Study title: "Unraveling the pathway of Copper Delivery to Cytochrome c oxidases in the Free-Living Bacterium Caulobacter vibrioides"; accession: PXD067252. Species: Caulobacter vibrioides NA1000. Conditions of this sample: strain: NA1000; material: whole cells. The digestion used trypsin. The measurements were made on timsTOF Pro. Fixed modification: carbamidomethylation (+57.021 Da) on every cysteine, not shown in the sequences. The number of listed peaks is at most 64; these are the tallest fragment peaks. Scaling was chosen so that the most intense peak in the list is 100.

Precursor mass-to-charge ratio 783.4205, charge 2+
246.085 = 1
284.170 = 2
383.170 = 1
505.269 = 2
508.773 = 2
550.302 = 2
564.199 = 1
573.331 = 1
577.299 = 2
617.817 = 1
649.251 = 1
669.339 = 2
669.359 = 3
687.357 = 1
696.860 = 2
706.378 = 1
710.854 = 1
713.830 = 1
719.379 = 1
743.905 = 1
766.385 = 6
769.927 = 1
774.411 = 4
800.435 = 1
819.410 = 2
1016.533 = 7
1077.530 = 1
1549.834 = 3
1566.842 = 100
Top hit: LDLAHHLPAQADHK
ID confidence: fairly high, 90%
Mass error: +9.8 ppm | Matched intensity: 20% | Protein match: Acetyl ornithine aminotransferase (CCNA_03233, A0A0H3CBV1) | Taxon: Caulobacter vibrioides | Residues the ladder does not order: L1-D2, L3-A4, A9-D12, H13-K14
Annotated peaks: 284.170: y2 +HK, 669.339: y6, 766.385: y7 +P, 1016.533: y9 +HL, 508.773: y9++, 577.299: y10++ +H, 669.359: y12++ +LA, 550.302: b5, 687.357: b6 +H, 800.435: b7 +L, 774.411: precursor-H2O++